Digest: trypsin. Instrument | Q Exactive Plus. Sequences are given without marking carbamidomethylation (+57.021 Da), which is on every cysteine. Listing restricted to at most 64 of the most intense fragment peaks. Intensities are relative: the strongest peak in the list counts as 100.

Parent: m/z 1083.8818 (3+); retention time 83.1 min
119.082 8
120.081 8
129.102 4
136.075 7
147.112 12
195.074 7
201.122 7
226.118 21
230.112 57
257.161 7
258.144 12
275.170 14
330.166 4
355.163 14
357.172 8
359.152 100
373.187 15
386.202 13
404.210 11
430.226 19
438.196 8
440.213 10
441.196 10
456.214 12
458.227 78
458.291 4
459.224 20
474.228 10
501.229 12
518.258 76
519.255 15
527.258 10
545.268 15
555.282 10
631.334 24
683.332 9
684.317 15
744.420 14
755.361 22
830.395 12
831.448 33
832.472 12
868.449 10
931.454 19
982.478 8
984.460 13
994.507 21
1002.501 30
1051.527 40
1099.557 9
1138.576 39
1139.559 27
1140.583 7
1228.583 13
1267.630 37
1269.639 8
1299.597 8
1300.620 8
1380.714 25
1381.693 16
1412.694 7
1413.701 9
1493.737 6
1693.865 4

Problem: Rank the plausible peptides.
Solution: TQEVPQFTAPEQTVEALLESGYSLINEQK, almost certain

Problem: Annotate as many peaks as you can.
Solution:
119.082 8 unassigned
120.081 8 immonium F
129.102 4 y1-18
136.075 7 immonium Y
147.112 12 y1
195.074 7 unassigned
201.122 7 internal TV
226.118 21 internal PQ
230.112 57 b2
257.161 7 y2-18
258.144 12 y2-17
275.170 14 y2
330.166 4 internal TVE
355.163 14 unassigned
357.172 8 internal QEV
359.152 100 b3
373.187 15 internal PQF
386.202 13 y3-18
404.210 11 y3
430.226 19 a4
438.196 8 unassigned
440.213 10 b4-18
441.196 10 b4-17
456.214 12 unassigned
458.227 78 b4
458.291 4 unassigned
459.224 20 unassigned
474.228 10 unassigned
501.229 12 y4-17
518.258 76 y4
519.255 15 unassigned
527.258 10 unassigned
545.268 15 internal PQFTA
555.282 10 b5
631.334 24 y5
683.332 9 b6
684.317 15 internal PEQTVE
744.420 14 y6
755.361 22 unassigned
830.395 12 b7
831.448 33 y7
832.472 12 unassigned
868.449 10 unassigned
931.454 19 b8
982.478 8 unassigned
984.460 13 b9-18
994.507 21 y8
1002.501 30 b9
1051.527 40 y9
1099.557 9 b10
1138.576 39 y10
1139.559 27 unassigned
1140.583 7 unassigned
1228.583 13 b11
1267.630 37 y11
1269.639 8 unassigned
1299.597 8 unassigned
1300.620 8 unassigned
1380.714 25 y12
1381.693 16 unassigned
1412.694 7 unassigned
1413.701 9 unassigned
1493.737 6 unassigned
1693.865 4 y15

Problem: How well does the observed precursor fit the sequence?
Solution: m/z calculated: 1083.8769. Resulting error: +4.5 ppm.

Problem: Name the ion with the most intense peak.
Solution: The peak at m/z 359.152 is b3: the first 3 residues (TQE), charge 1+.

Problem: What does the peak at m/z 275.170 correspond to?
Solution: The ion observed at m/z 275.170 is y2. It represents the last 2 residues (QK), charge 1+.